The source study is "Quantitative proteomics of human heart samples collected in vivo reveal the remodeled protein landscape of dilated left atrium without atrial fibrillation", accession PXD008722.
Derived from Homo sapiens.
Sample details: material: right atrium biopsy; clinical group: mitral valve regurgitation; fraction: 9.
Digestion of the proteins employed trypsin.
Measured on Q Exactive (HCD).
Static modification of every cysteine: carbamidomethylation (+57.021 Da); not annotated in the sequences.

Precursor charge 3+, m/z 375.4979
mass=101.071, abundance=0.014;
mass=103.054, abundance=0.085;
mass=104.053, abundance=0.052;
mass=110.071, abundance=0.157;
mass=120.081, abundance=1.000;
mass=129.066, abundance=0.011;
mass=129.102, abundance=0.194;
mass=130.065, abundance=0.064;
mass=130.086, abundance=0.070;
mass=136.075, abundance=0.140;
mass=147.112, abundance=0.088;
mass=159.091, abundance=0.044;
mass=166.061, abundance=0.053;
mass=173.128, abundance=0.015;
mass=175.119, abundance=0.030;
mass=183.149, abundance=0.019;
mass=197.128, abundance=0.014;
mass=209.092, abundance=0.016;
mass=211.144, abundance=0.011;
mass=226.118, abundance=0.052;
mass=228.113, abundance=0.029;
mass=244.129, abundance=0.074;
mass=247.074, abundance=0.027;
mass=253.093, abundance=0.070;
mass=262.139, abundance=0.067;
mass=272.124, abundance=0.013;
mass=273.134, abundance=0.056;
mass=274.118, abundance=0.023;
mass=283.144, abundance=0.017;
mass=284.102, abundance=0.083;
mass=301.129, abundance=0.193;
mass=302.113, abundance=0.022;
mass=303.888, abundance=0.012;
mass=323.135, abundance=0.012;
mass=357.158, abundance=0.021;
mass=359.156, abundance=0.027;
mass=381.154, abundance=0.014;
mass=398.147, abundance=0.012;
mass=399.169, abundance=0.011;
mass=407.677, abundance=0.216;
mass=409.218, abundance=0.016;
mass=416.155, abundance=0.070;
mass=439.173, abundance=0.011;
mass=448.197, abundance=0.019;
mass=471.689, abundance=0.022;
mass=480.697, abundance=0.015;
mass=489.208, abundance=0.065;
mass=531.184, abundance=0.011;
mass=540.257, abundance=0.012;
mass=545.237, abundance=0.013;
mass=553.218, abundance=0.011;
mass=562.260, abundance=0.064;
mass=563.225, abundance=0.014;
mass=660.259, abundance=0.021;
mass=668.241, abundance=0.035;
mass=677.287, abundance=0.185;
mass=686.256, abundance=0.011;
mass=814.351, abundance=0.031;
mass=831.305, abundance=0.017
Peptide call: FYHDWNDK
Reliability: firm
Modified residues: none | Calculated monoisotopic mass: 1123.4723 Da | Precursor error: -0.4 ppm | Cleavages seen: 6 of 7 | Source protein: Obg-like ATPase 1 (OLA1, Q9NTK5) | Residues: 202-209 | Species: Homo sapiens | Observed mass: 1123.472 Da | Order taken from the database: W5-N6
Assignments: 120.081: immonium F; 407.677: y6^2; 129.102: y1-H2O; 301.129: internal YH; 677.287: y5; 110.071: immonium H; 136.075: immonium Y; 147.112: y1; 244.129: y2-H2O; 253.093: internal HD; 416.155: internal YHD; 130.086: y1-NH3; 262.139: y2; 489.208: y7^2; 562.260: y4; 273.134: internal YH-CO; 159.091: immonium W; 814.351: y6; 359.156: y3-NH3; 274.118: internal DW-CO; 302.113: internal DW; 660.259: y5-NH3; 448.197: b3; 283.144: a2; 480.697: y7-NH3^2; 563.225: b4; 545.237: y4-NH3; 439.173: internal HDW; 553.218: internal HDWN; 531.184: internal DWND